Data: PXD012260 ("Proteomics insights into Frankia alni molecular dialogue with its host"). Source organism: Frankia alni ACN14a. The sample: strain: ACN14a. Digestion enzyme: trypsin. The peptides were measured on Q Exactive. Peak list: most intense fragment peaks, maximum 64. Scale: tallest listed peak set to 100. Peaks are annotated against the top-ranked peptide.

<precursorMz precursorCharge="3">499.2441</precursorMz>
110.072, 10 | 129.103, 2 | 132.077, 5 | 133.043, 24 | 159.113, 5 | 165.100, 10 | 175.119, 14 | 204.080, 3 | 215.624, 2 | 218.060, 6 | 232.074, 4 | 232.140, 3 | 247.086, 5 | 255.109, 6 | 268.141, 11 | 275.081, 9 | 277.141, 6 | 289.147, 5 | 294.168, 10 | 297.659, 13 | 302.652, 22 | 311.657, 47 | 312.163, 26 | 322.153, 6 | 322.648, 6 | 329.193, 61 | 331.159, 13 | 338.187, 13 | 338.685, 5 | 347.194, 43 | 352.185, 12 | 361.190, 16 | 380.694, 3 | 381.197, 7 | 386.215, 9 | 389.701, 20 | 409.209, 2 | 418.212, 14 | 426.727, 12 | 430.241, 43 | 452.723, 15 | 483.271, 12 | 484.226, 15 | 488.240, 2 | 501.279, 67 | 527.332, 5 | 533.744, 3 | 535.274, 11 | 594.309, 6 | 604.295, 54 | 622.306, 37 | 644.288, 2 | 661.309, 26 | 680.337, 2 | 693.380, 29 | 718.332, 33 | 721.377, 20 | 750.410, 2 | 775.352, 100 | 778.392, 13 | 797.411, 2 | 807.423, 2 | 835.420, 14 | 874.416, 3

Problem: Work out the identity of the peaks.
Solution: 175.119 = y_1 | 232.140 = y_2 | 329.193 = y_3 | 165.100 = y_3^2+ | 430.241 = y_4 | 215.624 = y_4^2+ | 501.279 = y_5 | 661.309 = y_6 | 331.159 = y_6^2+ | 718.332 = y_7 | 775.352 = y_8 | 874.416 = y_9 | 294.168 = b_2 | 381.197 = b_3 | 535.274 = b_5 | 268.141 = b_5^2+ | 622.306 = b_6 | 311.657 = b_6^2+ | 721.377 = b_7 | 361.190 = b_7^2+ | 778.392 = b_8 | 389.701 = b_8^2+ | 835.420 = b_9 | 418.212 = b_9^2+ | 533.744 = b_11^2+ | 312.163 = y_3-NH3 | 483.271 = y_5-H2O | 644.288 = y_6-NH3 | 322.153 = y_6-H2O^2+ | 322.648 = y_6-NH3^2+ | 277.141 = b_2-NH3 | 604.295 = b_6-H2O | 302.652 = b_6-H2O^2+ | 352.185 = b_7-H2O^2+ | 380.694 = b_8-H2O^2+ | 409.209 = b_9-H2O^2+ | 594.309 = a_6 | 693.380 = a_7 | 807.423 = a_9 | 204.080 = internal-C(cam)A-CO | 218.060 = internal-GC(cam) | 232.074 = internal-C(cam)A | 275.081 = internal-GGC(cam) | 110.072 = imm H | 133.043 = imm C(cam)

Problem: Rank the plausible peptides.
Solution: HRSPGSVGGC(cam)ATPGR
Conf.: near certain
Could also be: n/a

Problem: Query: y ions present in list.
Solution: y1, y2, y3, y4, y5, y6, y7, y8 and y9.